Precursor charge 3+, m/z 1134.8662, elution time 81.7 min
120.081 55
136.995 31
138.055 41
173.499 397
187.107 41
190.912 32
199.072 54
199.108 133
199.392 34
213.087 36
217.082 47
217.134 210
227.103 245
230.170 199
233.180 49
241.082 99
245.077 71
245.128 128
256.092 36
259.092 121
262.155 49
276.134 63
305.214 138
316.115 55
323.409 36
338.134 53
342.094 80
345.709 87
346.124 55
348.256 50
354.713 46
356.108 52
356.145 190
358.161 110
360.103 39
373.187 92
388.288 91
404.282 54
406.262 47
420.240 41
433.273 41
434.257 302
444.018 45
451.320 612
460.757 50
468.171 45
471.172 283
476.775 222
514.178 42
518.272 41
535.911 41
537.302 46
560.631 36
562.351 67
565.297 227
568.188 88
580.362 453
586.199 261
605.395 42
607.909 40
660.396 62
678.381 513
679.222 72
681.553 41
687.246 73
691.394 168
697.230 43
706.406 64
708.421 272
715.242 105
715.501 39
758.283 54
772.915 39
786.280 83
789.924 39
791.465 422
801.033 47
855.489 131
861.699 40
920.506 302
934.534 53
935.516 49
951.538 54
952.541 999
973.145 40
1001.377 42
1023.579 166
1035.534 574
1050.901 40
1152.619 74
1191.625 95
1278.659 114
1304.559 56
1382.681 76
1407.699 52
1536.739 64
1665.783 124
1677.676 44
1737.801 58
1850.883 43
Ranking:
1) (+304.21)-EMLLEDVGSEEEPEEDDEAPFQEK(+304.21): 0.99
Mods: a TMTpro tag on the N-terminus and a TMTpro tag on K24
Calculated mass: 3401.5841 Da
Error: -2.2 ppm
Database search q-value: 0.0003
Taxon: Rattus norvegicus
Measured neutral mass: 3401.577 Da
Order not fixed by the main ion series: V7-G8, P13-E15
Assignments: immonium F (120.081), internal SE-H2O (199.072), internal EP-CO (199.108), internal SE (217.082), internal PF-CO (217.134), internal EP (227.103), internal EE-H2O (241.082), internal ED (245.077), internal PF (245.128), internal EE (259.092), internal FQ (276.134), intact tag (305.214), internal DEA (316.115), internal EEP-H2O (338.134), internal EDD-H2O (342.094), y3-H2O++ (345.709), internal SEE (346.124), y3++ (354.713), internal EEP (356.145), internal LED (358.161), internal EDD (360.103), internal PFQ (373.187), a1 (406.262), b1 (434.257), y1 (451.320), internal PEED (471.172), y5++ (476.775), a2 (537.302), y2-H2O (562.351), b2 (565.297), y2 (580.362), internal PEEDD (586.199), b3 (678.381), y3-NH3 (691.394), y3 (708.421), internal PEEDDE (715.242), b4 (791.465), y4 (855.489), b5 (920.506), y5-H2O (934.534), y5-NH3 (935.516), y5 (952.541), y6 (1023.579), b6 (1035.534), y7 (1152.619), b8 (1191.625), b9 (1278.659), y9 (1382.681), b10 (1407.699), b11 (1536.739), b12 (1665.783), y12 (1737.801)

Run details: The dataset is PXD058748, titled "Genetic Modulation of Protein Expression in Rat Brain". Sample: Rattus norvegicus. Recorded for this sample: material: whole brain. Digestion: trypsin. Run on Orbitrap Fusion, fragmented with HCD.